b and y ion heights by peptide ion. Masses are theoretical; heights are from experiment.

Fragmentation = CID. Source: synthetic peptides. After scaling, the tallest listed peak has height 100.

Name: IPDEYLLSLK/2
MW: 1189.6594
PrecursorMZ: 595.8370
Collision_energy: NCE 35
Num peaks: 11
347.229 3 y(3)
455.214 1 b(4)
460.313 2 y(4)
539.295 100 y(9)(2+)
573.397 3 y(5)
618.277 1 b(5)
731.361 2 b(6)
736.460 5 y(6)
865.503 5 y(7)
980.530 13 y(8)
1077.583 12 y(9)

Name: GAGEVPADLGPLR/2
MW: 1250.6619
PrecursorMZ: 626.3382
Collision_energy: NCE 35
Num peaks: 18
315.130 5 b(4)
385.256 3 y(3)
414.198 26 b(5)
419.743 3 y(8)(2+)
442.277 7 y(4)
469.277 4 y(9)(2+)
533.798 2 y(10)(2+)
555.361 4 y(5)
562.309 3 y(11)(2+)
582.288 2 b(7)
597.828 4 y(12)(2+)
670.388 2 y(6)
697.315 2 b(8)
741.425 2 y(7)
810.399 4 b(9)
838.478 100 y(8)
867.421 2 b(10)
937.547 10 y(9)

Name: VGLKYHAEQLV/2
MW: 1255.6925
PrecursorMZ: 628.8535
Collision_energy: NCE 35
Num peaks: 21
231.170 2 y(2)
270.181 2 b(3)
359.229 2 y(3)
385.221 2 b(7)(2+)
398.276 3 b(4)
449.743 6 b(8)(2+)
488.271 2 y(4)
494.267 4 y(8)(2+)
513.772 39 b(9)(2+)
550.809 5 y(9)(2+)
559.309 2 y(5)
561.340 28 b(5)
570.314 100 b(10)(2+)
579.319 12 y(10)(2+)
696.367 4 y(6)
698.398 9 b(6)
769.436 8 b(7)
859.431 6 y(7)
898.478 13 b(8)
987.526 2 y(8)
1026.537 7 b(9)

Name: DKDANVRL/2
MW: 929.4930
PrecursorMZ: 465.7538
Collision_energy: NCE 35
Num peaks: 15
244.129 12 b(2)
272.622 2 b(5)(2+)
286.679 2 y(5)(2+)
288.203 9 y(2)
359.156 14 b(3)
387.271 7 y(3)
400.206 26 b(7)(2+)
408.240 70 y(7)(2+)
430.193 5 b(4)
501.314 15 y(4)
544.236 1 b(5)
572.352 43 y(5)
643.305 3 b(6)
687.378 100 y(6)
799.406 2 b(7)

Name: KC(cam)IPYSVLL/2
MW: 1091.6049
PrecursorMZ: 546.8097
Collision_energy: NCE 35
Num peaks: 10
245.186 10 y(2)
402.217 15 b(3)
424.720 17 b(7)(2+)
431.286 7 y(4)
481.262 100 b(8)(2+)
662.333 2 b(5)
691.403 15 y(6)
749.365 3 b(6)
848.433 38 b(7)
961.518 14 b(8)

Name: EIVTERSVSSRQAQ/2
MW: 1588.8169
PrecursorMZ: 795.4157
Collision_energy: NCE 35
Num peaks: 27
243.134 2 b(2)
342.202 2 b(3)
408.217 1 b(7)(2+)
443.250 1 b(4)
501.267 10 b(9)(2+)
502.273 5 y(4)
509.773 48 y(9)(2+)
544.783 1 b(10)(2+)
572.293 2 b(5)
574.294 5 y(10)(2+)
589.305 7 y(5)
622.833 13 b(11)(2+)
624.818 5 y(11)(2+)
674.352 7 y(12)(2+)
676.337 16 y(6)
686.863 19 b(12)(2+)
722.381 67 b(13)(2+)
728.394 9 b(6)
730.894 100 y(13)(2+)
775.406 10 y(7)
815.426 3 b(7)
862.438 22 y(8)
914.494 11 b(8)
1001.526 13 b(9)
1018.539 3 y(9)
1088.558 5 b(10)
1244.659 3 b(11)

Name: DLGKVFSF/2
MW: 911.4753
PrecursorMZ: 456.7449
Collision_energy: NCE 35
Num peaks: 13
166.086 7 y(1)
229.118 32 b(2)
253.118 9 y(2)
286.140 2 b(3)
399.231 1 y(7)(2+)
400.187 4 y(3)
414.235 4 b(4)
499.255 4 y(4)
513.303 3 b(5)
627.350 2 y(5)
660.372 9 b(6)
684.372 100 y(6)
747.404 12 b(7)

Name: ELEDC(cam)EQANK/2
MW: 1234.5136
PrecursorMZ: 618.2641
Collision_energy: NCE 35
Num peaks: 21
243.134 14 b(2)
261.156 40 y(2)
295.151 2 y(5)(2+)
332.193 58 y(3)
372.177 11 b(3)
375.166 4 y(6)(2+)
432.679 14 y(7)(2+)
460.251 46 y(4)
487.203 15 b(4)
497.201 38 y(8)(2+)
553.743 16 y(9)(2+)
589.294 51 y(5)
647.234 5 b(5)
749.325 45 y(6)
776.277 9 b(6)
864.352 100 y(7)
904.335 13 b(7)
975.372 17 b(8)
993.394 51 y(8)
1089.415 13 b(9)
1106.478 2 y(9)

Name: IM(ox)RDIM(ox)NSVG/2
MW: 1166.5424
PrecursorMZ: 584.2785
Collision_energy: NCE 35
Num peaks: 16
262.140 4 y(3)
376.183 2 y(4)
396.691 2 b(6)(2+)
417.228 3 b(3)
453.712 6 b(7)(2+)
497.228 47 b(8)(2+)
523.218 16 y(5)
527.736 2 y(9)(2+)
532.255 4 b(4)
546.762 100 b(9)(2+)
636.302 1 y(6)
645.339 5 b(5)
792.374 11 b(6)
906.417 5 b(7)
907.430 6 y(8)
993.449 7 b(8)